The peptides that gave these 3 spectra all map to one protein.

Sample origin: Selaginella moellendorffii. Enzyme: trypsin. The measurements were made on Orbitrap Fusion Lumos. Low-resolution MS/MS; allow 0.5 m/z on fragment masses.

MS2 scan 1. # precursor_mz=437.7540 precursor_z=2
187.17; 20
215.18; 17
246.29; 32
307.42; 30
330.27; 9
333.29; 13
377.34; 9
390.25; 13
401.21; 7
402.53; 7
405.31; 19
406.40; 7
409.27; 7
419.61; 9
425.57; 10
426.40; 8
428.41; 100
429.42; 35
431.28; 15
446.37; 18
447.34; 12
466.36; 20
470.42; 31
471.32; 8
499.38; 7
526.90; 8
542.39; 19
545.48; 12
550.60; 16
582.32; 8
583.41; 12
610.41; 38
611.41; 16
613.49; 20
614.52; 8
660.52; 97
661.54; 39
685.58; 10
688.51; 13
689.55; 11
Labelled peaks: 333.29 = y3; 446.37 = y4; 545.48 = y5; 660.52 = y6; 215.18 = b2; 330.27 = b3; 542.39 = b5; 613.49 = b6; 187.17 = a2; 614.52 = b6 13C; 661.54 = y6 13C
Assignment: TLDVLASR
Estimated confidence: confident

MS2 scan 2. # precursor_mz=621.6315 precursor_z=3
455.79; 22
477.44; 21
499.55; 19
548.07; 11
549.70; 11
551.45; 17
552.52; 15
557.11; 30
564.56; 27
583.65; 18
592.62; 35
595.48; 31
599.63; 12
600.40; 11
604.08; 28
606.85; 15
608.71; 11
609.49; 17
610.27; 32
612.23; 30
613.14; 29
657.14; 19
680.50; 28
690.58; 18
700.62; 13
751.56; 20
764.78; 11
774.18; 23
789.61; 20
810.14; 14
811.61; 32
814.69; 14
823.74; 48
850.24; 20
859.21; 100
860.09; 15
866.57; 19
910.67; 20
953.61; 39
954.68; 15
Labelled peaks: 551.45 = y5; 680.50 = y6; 751.56 = y7; 866.57 = y8; 953.61 = y9; 477.44 = y9^2; 811.61 = b8; 910.67 = b9; 499.55 = b10^2; 557.11 = b11^2; 592.62 = b12^2; 657.14 = b13^2; 700.62 = b14^2; 774.18 = b15^2; 823.74 = b16^2; 859.21 = b17^2; 548.07 = b11-H2O^2; 814.69 = b16-H2O^2; 850.24 = b17-H2O^2; 954.68 = y9 13C
Assignment: LHLSSDSAVSDAESM[Oxidation]VAK
Estimated confidence: confident

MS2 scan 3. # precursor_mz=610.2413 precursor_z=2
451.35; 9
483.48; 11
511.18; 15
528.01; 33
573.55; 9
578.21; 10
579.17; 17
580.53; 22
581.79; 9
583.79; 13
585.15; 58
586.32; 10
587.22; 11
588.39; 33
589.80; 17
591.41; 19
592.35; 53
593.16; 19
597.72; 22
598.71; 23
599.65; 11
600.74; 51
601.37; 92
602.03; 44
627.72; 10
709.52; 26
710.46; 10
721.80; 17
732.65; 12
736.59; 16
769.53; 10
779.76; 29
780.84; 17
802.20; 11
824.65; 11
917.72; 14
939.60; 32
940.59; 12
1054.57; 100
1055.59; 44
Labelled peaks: 511.18 = y4; 769.53 = y6; 451.35 = b4; 580.53 = b5; 709.52 = b6; 824.65 = b7; 939.60 = b8; 1054.57 = b9; 528.01 = b9^2; 601.37 = p-H2O^2; 710.46 = b6 13C; 940.59 = b8 13C; 1055.59 = b9 13C
Assignment: HIAEEEDDDF
Estimated confidence: confident

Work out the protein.
PCI domain-containing protein (SELMODRAFT_231540, D8RHS0).

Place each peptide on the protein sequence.
TLDVLASR (149-156), LHLSSDSAVSDAESMVAK (372-389), HIAEEEDDDF (473-482).

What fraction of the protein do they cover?
Sequence coverage is 7% (36 of 482 residues).